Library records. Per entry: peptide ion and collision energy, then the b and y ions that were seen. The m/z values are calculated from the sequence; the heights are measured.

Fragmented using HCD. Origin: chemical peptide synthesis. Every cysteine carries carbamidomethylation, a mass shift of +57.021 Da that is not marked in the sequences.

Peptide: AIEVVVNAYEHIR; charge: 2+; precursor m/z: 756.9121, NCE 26
(185.128 38%) b2+
(314.171 54%) b3+
(413.239 58%) b4+
(512.308 45%) b5+
(600.330 24%) y10++
(664.852 37%) y11++
(717.368 28%) y5+
(902.448 87%) y7+
(1001.516 100%) y8+
(1100.585 75%) y9+
(1328.696 33%) y11+

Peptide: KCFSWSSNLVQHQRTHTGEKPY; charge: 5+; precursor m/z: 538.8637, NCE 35
(182.081 44%) y1+
(262.120 2%) b4++
(279.134 100%) y2+
(289.133 4%) b2+
(297.150 3%) y5++
(355.160 4%) b5++
(407.229 5%) y3+
(436.201 8%) b3+
(451.893 3%) y11+++
(494.580 4%) y12+++
(523.233 20%) b4+
(527.602 14%) y13+++
(536.271 3%) y4+
(544.778 3%) y9++
(565.297 11%) y14+++
(593.293 11%) y5+
(603.311 12%) y15+++
(608.807 6%) y10++
(632.322 22%) y16+++
(661.333 13%) y17+++
(677.337 14%) y11++
(694.341 4%) y6+
(709.313 6%) b5+
(723.359 3%) y18+++
(741.366 10%) y12++
(790.900 12%) y13++
(847.442 2%) y14++

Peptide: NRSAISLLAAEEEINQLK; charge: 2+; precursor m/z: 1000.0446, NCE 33
(147.113 38%) y1+
(260.197 54%) y2+
(271.151 10%) b2+
(388.255 15%) y3+
(463.775 35%) b9++
(499.293 11%) b10++
(502.298 58%) y4+
(542.305 54%) b5+
(563.814 11%) b11++
(615.382 12%) y5+
(628.336 31%) b12++
(692.857 17%) b13++
(742.421 63%) b7+
(749.399 10%) b14++
(855.505 91%) b8+
(870.450 43%) b16++
(873.468 12%) y7+
(926.542 100%) b9+
(997.579 56%) b10+
(1002.510 15%) y8+
(1073.547 38%) y9+
(1126.621 34%) b11+
(1144.584 12%) y10+
(1255.664 37%) b12+
(1257.668 15%) y11+
(1384.707 83%) b13+
(1457.785 15%) y13+
(1497.791 34%) b14+
(1611.834 18%) b15+

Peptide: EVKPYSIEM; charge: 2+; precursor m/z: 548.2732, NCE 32
(150.058 100%) y1+
(229.118 5%) b2+
(279.101 10%) y2+
(617.329 4%) b5+
(704.361 22%) b6+
(817.445 16%) b7+
(867.428 13%) y7+
(946.488 8%) b8+

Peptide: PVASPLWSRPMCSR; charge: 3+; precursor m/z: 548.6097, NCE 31
(175.119 2%) y1+
(197.128 12%) b2+
(268.166 4%) b3+
(277.115 2%) y4++
(355.198 2%) b4+
(540.247 1%) y8++
(596.789 1%) y9++
(645.316 20%) y10++
(650.275 3%) y5+
(688.832 17%) y11++
(724.350 100%) y12++
(773.885 32%) y13++

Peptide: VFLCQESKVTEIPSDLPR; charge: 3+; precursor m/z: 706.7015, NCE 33
(175.119 7%) y1+
(247.144 27%) b2+
(272.172 7%) y2+
(342.687 20%) y6++
(360.228 4%) b3+
(385.256 27%) y3+
(496.747 2%) b8++
(500.283 6%) y4+
(520.259 2%) b4+
(546.281 2%) b9++
(587.315 15%) y5+
(596.805 2%) b10++
(627.856 1%) y11++
(648.317 2%) b5+
(684.367 100%) y6+
(777.360 3%) b6+
(797.452 10%) y7+
(864.392 3%) b7+
(879.938 4%) y15++
(926.494 9%) y8+
(936.480 7%) y16++
(992.487 5%) b8+
(1010.014 2%) y17++
(1027.542 16%) y9+
(1091.555 4%) b9+
(1126.610 7%) y10+
(1192.603 2%) b10+
(1254.705 1%) y11+
(1321.646 5%) b11+
(1341.737 3%) y12+
(1470.780 1%) y13+

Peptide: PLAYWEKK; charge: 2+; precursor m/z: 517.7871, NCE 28
(147.113 22%) y1+
(211.144 53%) b2+
(275.208 25%) y2+
(282.181 25%) b3+
(404.250 5%) y3+
(445.245 7%) b4+
(469.261 9%) y7++
(590.330 17%) y4+
(631.324 6%) b5+
(753.393 23%) y5+
(760.366 14%) b6+
(824.430 100%) y6+
(888.461 7%) b7+
(937.514 33%) y7+

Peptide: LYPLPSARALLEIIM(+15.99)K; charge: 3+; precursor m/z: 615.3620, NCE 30
(147.113 3%) y1+
(277.155 13%) b2+
(294.148 9%) y2+
(374.207 2%) b3+
(407.232 4%) y3+
(487.292 1%) b4+
(520.316 3%) y4+
(630.871 2%) y11++
(649.359 1%) y5+
(679.397 100%) y12++
(735.939 8%) y13++
(762.443 1%) y6+
(775.969 1%) b14++
(784.466 76%) y14++
(865.997 1%) y15++
(1357.787 2%) y12+

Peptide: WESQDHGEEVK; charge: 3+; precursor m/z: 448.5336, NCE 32
(147.113 100%) y1+
(246.181 98%) y2+
(349.677 24%) y6++
(375.224 11%) y3+
(403.161 4%) b3+
(407.190 12%) y7++
(471.220 7%) y8++
(504.266 6%) y4+
(514.736 76%) y9++
(561.288 70%) y5+
(579.257 56%) y10++
(599.244 2%) b10++
(698.347 33%) y6+
(813.374 35%) y7+
(941.432 5%) y8+
(969.370 5%) b8+
(1028.464 2%) y9+

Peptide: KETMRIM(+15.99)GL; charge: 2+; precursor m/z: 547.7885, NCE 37
(132.102 12%) y1+
(189.123 14%) y2+
(258.145 15%) b2+
(323.671 5%) b5++
(336.159 9%) y3+
(449.243 3%) y4+
(453.730 3%) b7++
(490.233 6%) b4+
(605.344 11%) y5+
(646.334 13%) b5+
(736.384 16%) y6+
(759.418 3%) b6+
(837.432 100%) y7+
(966.475 88%) y8+

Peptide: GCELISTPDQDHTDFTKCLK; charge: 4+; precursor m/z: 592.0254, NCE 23
(147.113 1%) y1+
(218.059 37%) b2+
(347.102 32%) b3+
(398.723 1%) y6++
(460.186 24%) b4+
(506.760 1%) y8++
(535.584 60%) y13+++
(569.267 22%) y14+++
(573.270 15%) b5+
(575.290 1%) y9++
(598.277 32%) y15+++
(635.972 26%) y16+++
(660.302 1%) b6+
(673.667 12%) y17+++
(696.832 4%) y11++
(716.681 8%) y18+++
(754.346 4%) y12++
(761.350 1%) b7+
(802.872 100%) y13++
(853.396 19%) y14++
(896.912 75%) y15++
(953.454 17%) y16++
(1149.572 1%) y9+

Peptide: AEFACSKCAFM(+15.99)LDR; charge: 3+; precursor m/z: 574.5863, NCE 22
(175.119 2%) y1+
(201.087 33%) b2+
(275.636 1%) y4++
(290.146 1%) y2+
(348.155 10%) b3+
(349.171 3%) y5++
(384.689 1%) y6++
(397.679 1%) b7++
(403.230 3%) y3+
(419.193 4%) b4+
(464.704 1%) y7++
(477.694 2%) b8++
(513.213 2%) b9++
(528.752 3%) y8++
(550.265 7%) y4+
(572.268 13%) y9++
(579.223 1%) b5+
(586.747 1%) b10++
(652.283 35%) y10++
(660.265 1%) b11++
(666.255 1%) b6+
(687.802 40%) y11++
(697.334 6%) y5+
(761.336 100%) y12++
(768.371 2%) y6+
(774.320 1%) b13++
(794.350 1%) b7+
(825.857 5%) y13++
(928.402 2%) y7+
(954.381 1%) b8+
(1025.418 1%) b9+
(1143.529 1%) y9+
(1172.486 1%) b10+